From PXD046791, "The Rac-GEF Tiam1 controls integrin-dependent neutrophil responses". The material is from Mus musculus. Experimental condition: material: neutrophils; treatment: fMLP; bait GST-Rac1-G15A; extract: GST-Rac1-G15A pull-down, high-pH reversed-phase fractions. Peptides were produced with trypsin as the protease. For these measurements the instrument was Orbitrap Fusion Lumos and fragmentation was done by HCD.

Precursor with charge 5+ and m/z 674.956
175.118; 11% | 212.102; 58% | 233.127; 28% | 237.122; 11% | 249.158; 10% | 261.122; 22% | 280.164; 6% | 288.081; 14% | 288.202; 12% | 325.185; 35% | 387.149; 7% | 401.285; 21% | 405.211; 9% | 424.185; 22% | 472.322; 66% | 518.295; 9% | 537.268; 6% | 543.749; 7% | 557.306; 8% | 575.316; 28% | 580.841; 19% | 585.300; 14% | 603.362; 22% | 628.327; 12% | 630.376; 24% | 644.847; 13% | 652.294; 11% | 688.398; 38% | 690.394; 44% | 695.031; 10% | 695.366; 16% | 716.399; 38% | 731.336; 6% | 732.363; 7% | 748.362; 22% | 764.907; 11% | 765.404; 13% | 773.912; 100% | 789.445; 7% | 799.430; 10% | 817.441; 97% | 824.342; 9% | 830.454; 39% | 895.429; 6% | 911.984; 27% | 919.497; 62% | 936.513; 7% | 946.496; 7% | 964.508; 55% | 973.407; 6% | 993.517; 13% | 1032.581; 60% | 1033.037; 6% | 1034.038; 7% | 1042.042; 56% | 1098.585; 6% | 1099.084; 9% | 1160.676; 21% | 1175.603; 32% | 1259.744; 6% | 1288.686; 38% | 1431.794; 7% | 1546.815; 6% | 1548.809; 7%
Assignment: KFELGLEFPNLPYYIDGDVKLTQSMAIIR
Certainty: high, 99%
Also possible: none
Mods: none
Formula: C157H244N36O44S
Cleavages seen: 23 of 28
Protein match: Glutathione S-transferase class-mu 26 kDa isozyme (P08515)
Position in protein: 45-73
Residues the ladder does not order: K1-E3, P9-N10, G17-D18, T22-Q23
Fragment annotation: 773.912 y(14)^2+, 817.441 b(7), 472.322 y(4), 919.497 y(8), 1032.581 y(9), 212.102 PN internal, 1042.042 y(18)^2+, 964.508 b(8), 690.394 y(6), 830.454 y(15)^2+, 688.398 b(6), 716.399 y(13)^2+, 1288.686 b(11), 325.185 PNL internal, 1175.603 b(10), 575.316 b(5), 233.127 PY-CO internal, 911.984 y(16)^2+, 630.376 y(11)^2+, 603.362 y(5), 424.185 PYY internal, 748.362 PNLPYY internal, 261.122 PY internal, 401.285 y(3), 1160.676 y(10), 580.841 y(10)^2+, 695.366 y(18)^3+ isotope, 585.300 PNLPY internal, 288.081 DGD internal, 765.404 y(14)-NH3^2+, 644.847 b(11)^2+, 993.517 y(17)^2+, 288.202 y(2), 175.118 y(1), 764.907 y(14)-H2O^2+, 652.294 PYYID internal, 695.031 y(18)^3+, 799.430 b(7)-H2O, 1099.084 y(19)^2+ isotope, 518.295 b(4), 405.211 b(3), 557.306 b(5)-H2O, 1548.809 b(13), 789.445 a(7), 936.513 a(8), 387.149 DGDV internal, 946.496 b(8)-H2O, 1431.794 y(13), 1259.744 y(11), 1033.037 y(18)-H2O^2+, 1546.815 y(14), 537.268 LPYY internal, 1098.585 y(19)^2+